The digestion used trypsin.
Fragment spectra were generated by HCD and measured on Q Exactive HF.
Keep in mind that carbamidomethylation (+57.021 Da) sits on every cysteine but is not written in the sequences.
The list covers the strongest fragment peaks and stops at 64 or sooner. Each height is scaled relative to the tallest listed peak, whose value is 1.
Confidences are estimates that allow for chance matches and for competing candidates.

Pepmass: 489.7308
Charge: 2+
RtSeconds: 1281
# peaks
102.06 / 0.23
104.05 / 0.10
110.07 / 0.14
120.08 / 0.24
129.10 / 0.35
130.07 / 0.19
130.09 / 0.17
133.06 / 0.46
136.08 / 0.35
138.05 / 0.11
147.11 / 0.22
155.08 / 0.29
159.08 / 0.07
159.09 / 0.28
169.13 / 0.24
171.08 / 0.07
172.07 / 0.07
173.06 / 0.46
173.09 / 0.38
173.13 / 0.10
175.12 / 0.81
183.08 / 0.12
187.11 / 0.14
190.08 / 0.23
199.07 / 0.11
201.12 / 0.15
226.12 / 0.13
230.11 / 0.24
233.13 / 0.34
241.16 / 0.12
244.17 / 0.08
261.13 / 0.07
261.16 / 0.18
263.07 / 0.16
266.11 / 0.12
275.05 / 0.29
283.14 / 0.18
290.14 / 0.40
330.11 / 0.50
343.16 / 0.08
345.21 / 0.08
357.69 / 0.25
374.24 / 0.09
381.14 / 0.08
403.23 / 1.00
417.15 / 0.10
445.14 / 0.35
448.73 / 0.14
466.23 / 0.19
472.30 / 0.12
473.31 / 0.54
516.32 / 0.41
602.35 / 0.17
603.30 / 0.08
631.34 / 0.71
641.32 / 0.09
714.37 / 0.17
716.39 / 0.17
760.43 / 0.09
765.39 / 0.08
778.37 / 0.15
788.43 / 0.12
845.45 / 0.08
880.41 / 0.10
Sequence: EAM[Oxidation]DILDR (prob. 0.99)
Elemental formula: C39H67N11O16S
Mass error: -1.8 ppm
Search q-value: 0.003
Assigned peaks: {"175.12": "y1", "290.14": "y2", "403.23": "y3", "516.32": "y4", "631.34": "y5", "778.37": "y6", "714.37": "y6-CH4SO", "183.08": "b2-H2O", "330.11": "b3-H2O", "445.14": "b4-H2O", "102.06": "a1", "173.09": "a2", "104.05": "immonium M"}